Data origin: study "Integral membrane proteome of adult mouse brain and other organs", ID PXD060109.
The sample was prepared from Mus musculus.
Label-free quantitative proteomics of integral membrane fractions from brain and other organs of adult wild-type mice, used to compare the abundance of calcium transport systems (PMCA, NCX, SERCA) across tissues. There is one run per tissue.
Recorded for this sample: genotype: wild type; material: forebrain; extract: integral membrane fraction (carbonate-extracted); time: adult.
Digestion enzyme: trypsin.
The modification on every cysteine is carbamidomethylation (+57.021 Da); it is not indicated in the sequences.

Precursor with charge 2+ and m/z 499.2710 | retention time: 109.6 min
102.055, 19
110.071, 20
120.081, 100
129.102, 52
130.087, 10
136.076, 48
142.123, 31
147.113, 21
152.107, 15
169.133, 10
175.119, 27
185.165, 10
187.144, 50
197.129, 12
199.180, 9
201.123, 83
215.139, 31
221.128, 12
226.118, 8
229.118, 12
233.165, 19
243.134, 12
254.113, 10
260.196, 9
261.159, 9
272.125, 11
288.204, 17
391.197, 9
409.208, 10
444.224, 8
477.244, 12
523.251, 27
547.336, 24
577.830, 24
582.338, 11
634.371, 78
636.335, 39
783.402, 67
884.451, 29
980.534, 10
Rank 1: LTFLNS[Formyl]FK
Confidence: 90%
Molecular formula: C48H72N10O13
Calculated monoisotopic mass: 996.5280 Da
Error: -0.6 ppm
Bond coverage: 6 of 7
Neutral mass: 996.527 Da
Order taken from the database: S6-F7
Marked peaks:
102.055, 19 "n/a"
110.071, 20 "n/a"
120.081, 100 "imm F"
129.102, 52 "y(1)-H2O"
130.087, 10 "y(1)-NH3"
136.076, 48 "n/a"
142.123, 31 "n/a"
147.113, 21 "y(1)"
152.107, 15 "n/a"
169.133, 10 "n/a"
175.119, 27 "n/a"
185.165, 10 "n/a"
187.144, 50 "a(2)"
197.129, 12 "b(2)-H2O"
199.180, 9 "n/a"
201.123, 83 "n/a"
215.139, 31 "b(2)"
221.128, 12 "n/a"
226.118, 8 "n/a"
229.118, 12 "n/a"
233.165, 19 "n/a"
243.134, 12 "n/a"
254.113, 10 "n/a"
260.196, 9 "n/a"
261.159, 9 "n/a"
272.125, 11 "n/a"
288.204, 17 "n/a"
391.197, 9 "y(3)-H2O"
409.208, 10 "y(3)"
444.224, 8 "n/a"
477.244, 12 "n/a"
523.251, 27 "y(4)"
547.336, 24 "n/a"
577.830, 24 "n/a"
582.338, 11 "n/a"
634.371, 78 "n/a"
636.335, 39 "y(5)"
783.402, 67 "y(6)"
884.451, 29 "y(7)"
980.534, 10 "n/a"